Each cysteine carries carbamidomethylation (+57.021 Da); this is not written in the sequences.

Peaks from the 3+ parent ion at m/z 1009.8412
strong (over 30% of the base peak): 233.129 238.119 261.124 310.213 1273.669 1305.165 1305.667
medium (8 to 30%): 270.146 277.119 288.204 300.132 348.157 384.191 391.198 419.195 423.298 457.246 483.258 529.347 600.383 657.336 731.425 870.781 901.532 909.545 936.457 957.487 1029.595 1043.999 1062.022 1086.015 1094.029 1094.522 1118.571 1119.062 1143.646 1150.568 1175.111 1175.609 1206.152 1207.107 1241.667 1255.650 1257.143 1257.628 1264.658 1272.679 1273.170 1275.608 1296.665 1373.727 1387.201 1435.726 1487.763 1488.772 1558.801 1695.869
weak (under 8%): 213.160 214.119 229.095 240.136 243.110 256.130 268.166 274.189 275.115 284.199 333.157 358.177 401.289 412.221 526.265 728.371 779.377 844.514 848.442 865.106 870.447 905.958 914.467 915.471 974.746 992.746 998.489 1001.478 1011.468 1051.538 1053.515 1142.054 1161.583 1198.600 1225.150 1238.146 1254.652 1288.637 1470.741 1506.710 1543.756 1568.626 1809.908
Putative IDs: {"ASPYPVIITM[Oxidation]ENHANTENQGLMAQILR": "secure, 99%"}
Modifications: oxidation on M10
Formula: C130H211N37O42S2
Theoretical neutral mass: 3026.4954 Da
Precursor mass error: +2.1 ppm
Matched intensity: 58%
Cleavages seen: 20 of 26
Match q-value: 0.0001
Protein: Phosphoinositide phospholipase C (plc, I6PEB9)
Taxon: Chlamydomonas reinhardtii
Neutral mass: 3026.502 Da
Residues whose order the peaks leave open: A1-P3, P5-V6, T9-E11, L26-R27
Ion assignments:
238.12	b3-H2O
256.13	b3
288.20	y2
300.13	int. NQG
310.21	int. PVI
348.16	int. SPY
358.18	int. PYP
391.20	a4
401.29	y3
419.20	b4
423.30	int. PVII
457.25	int. PYPV
529.35	y4
600.38	y5
731.43	y6
844.51	y7
848.44	y15++
901.53	y8
1029.60	y9
1062.02	y19-CH4SO++
1094.03	y19++
1094.52	y19++ 13C
1118.57	y20-CH4SO++
1142.05	y20-NH3++
1143.65	y10
1150.57	y20++
1175.11	y21-CH4SO++
1175.61	y21-CH4SO++ 13C
1198.60	y21-NH3++
1207.11	y21++
1255.65	y11-NH3
1272.68	y11
1273.17	y23-CH4SO++
1273.67	y23-CH4SO++ 13C
1296.67	y23-NH3++
1305.17	y23++
1305.67	y23++ 13C
1373.73	y12
1470.74	y13-NH3
1487.76	y13
1488.77	y13 13C
1558.80	y14
1695.87	y15
1809.91	y16

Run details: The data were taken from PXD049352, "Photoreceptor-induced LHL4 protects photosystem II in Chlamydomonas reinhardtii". Source organism: Chlamydomonas reinhardtii. The protein sample was treated with trypsin for digestion. The data come from Orbitrap Exploris 480.